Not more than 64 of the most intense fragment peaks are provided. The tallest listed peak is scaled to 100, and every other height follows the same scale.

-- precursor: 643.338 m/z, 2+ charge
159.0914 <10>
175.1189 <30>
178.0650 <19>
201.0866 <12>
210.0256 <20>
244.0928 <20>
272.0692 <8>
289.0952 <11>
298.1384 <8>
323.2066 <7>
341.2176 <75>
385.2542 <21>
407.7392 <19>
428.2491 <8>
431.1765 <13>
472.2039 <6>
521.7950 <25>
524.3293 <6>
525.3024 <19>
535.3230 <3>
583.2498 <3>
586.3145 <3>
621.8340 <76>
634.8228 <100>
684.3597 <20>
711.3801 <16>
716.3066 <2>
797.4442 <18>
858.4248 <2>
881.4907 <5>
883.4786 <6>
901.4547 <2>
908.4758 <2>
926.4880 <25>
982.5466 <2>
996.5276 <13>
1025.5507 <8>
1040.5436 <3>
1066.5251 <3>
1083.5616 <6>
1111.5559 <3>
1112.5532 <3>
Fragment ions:
y1	175.1189
y3	385.2542
y6++	407.7392
y8++	521.7950
y9++	586.3145
b2	244.0928
b4	472.2039
b9	1111.5559
y4-NH3	524.3293
y5-NH3	684.3597
y6-NH3	797.4442
y7-NH3	926.4880
y8-NH3	1025.5507
a9	1083.5616
p-NH3++	634.8228
b9 isotope	1112.5532
Peptide: [Carbamyl]-AEVELC[Carbamidomethyl]RPLR
Probability: 90%
Formula: C53H92N18O17S
Bonds covered: 5 of 9
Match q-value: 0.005
Neutral mass: 1284.661 Da
Residues whose order the peaks leave open: V3-E4, L5-R7, P8-L9

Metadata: Biological source: Salmo salar. Experimental condition: material: blood plasma. Proteolytic enzyme: trypsin. Instrument | Q Exactive.